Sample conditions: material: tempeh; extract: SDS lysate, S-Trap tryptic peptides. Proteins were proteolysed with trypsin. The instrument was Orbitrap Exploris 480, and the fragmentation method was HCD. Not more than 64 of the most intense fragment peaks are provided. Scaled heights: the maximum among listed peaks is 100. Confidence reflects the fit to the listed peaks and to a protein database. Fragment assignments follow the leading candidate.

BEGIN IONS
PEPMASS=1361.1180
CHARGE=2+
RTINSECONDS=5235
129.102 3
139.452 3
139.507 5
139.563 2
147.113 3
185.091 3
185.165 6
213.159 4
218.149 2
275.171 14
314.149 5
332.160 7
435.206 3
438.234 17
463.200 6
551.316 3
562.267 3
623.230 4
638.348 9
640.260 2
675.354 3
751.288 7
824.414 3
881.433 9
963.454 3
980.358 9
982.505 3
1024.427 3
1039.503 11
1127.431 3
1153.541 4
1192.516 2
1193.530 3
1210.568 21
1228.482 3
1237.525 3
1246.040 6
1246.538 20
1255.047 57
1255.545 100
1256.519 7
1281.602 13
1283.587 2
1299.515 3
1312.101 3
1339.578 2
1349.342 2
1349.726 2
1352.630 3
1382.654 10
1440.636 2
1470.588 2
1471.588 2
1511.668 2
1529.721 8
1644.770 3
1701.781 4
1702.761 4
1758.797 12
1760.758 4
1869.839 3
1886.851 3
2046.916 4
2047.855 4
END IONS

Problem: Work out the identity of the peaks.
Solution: [(147.113, "y1+"), (218.149, "y2+"), (275.171, "y3+"), (438.234, "y4+"), (551.316, "y5+"), (638.348, "y6+"), (824.414, "y8+"), (881.433, "y9+"), (1039.503, "y11+"), (1153.541, "y12+"), (1210.568, "y13+"), (1281.602, "y14+"), (1382.654, "y15+"), (1529.721, "y16+"), (1644.770, "y17+"), (1701.781, "y18+"), (1758.797, "y19+"), (1886.851, "y20+"), (1255.047, "y25++"), (213.159, "b2+"), (675.354, "b6+"), (963.454, "b8+"), (1192.516, "b11+"), (1339.578, "b12+"), (1440.636, "b13+"), (1511.668, "b14+"), (129.102, "y1-H2O+"), (1193.530, "y13-NH3+"), (1869.839, "y20-NH3+"), (1246.040, "y25-H2O++"), (1246.538, "y25-NH3++"), (185.165, "a2+"), (185.091, "int. PS"), (314.149, "int. PSF-H2O"), (332.160, "int. PSF"), (463.200, "int. PSFM"), (623.230, "int. PSFMC[+57.0215]"), (751.288, "int. PSFMC[+57.0215]Q"), (1255.545, "y25++ 13C")]

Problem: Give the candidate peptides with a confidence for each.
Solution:
1) VIPSFMC[+57.0215]QGGDFTAGNGTGGESIYGAK [near certain]

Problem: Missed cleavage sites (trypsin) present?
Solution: None were missed.

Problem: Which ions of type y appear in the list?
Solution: y1, y2, y3, y4, y5, y6, y8, y9, y11, y12, y13, y14, y15, y16, y17, y18, y19, y20 and y25.

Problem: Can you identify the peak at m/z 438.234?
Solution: The peak at m/z 438.234 belongs to y4+, i.e. the last 4 residues (YGAK), charge 1+.

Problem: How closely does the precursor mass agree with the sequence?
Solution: theoretical_mz=1361.1178; error=+0.1 ppm.